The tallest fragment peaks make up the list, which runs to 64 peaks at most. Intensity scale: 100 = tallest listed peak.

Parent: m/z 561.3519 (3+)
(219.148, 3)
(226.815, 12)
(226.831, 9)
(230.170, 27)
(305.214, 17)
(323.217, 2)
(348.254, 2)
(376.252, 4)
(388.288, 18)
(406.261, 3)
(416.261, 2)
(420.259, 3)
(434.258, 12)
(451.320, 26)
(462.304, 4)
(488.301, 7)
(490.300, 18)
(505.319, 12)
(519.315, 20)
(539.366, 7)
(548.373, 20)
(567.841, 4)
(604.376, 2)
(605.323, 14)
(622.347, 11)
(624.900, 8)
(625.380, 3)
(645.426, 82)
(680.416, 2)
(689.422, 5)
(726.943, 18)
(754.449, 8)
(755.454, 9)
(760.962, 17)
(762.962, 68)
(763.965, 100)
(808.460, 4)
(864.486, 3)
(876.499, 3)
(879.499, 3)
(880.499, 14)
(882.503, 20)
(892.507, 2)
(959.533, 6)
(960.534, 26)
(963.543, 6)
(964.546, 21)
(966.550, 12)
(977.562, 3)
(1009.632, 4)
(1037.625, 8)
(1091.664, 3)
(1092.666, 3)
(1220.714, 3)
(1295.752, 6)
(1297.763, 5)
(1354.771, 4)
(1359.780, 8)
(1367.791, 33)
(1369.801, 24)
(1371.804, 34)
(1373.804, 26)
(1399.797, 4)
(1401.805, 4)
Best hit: [TMTpro]-EGNK[TMTpro]PPK[TMTpro]
Chance of being right: 99%
Mods: a TMTpro tag on the N-terminus, a TMTpro tag on K4 and a TMTpro tag on K7
Elemental formula: C57[13C]21H131N13[15N]6O20
Calculated monoisotopic mass: 1681.0344 Da
Precursor mass error: -0.3 ppm
Backbone bonds with an ion: 5 of 6
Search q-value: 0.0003
Precursor neutral mass: 1681.034 Da
Residues whose order the peaks leave open: G2-N3
Marked peaks:
(219.148, 3) none
(226.815, 12) none
(226.831, 9) none
(230.170, 27) none
(305.214, 17) intact tag
(323.217, 2) y3++
(348.254, 2) none
(376.252, 4) none
(388.288, 18) none
(406.261, 3) a1
(416.261, 2) none
(420.259, 3) none
(434.258, 12) b1
(451.320, 26) y1
(462.304, 4) none
(488.301, 7) none
(490.300, 18) none
(505.319, 12) none
(519.315, 20) b4++
(539.366, 7) y4++
(548.373, 20) y2
(567.841, 4) b5++
(604.376, 2) int(GNK[TMTpro])
(605.323, 14) b3
(622.347, 11) none
(624.900, 8) y6++
(625.380, 3) none
(645.426, 82) y3
(680.416, 2) none
(689.422, 5) none
(726.943, 18) none
(754.449, 8) none
(755.454, 9) none
(760.962, 17) none
(762.962, 68) none
(763.965, 100) none
(808.460, 4) none
(864.486, 3) none
(876.499, 3) none
(879.499, 3) none
(880.499, 14) none
(882.503, 20) none
(892.507, 2) none
(959.533, 6) none
(960.534, 26) none
(963.543, 6) none
(964.546, 21) none
(966.550, 12) none
(977.562, 3) none
(1009.632, 4) a4
(1037.625, 8) b4
(1091.664, 3) none
(1092.666, 3) none
(1220.714, 3) none
(1295.752, 6) none
(1297.763, 5) none
(1354.771, 4) none
(1359.780, 8) none
(1367.791, 33) none
(1369.801, 24) none
(1371.804, 34) none
(1373.804, 26) none
(1399.797, 4) none
(1401.805, 4) none

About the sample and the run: The enzyme used for digestion was trypsin. The mass spectrometer was Orbitrap Fusion Lumos.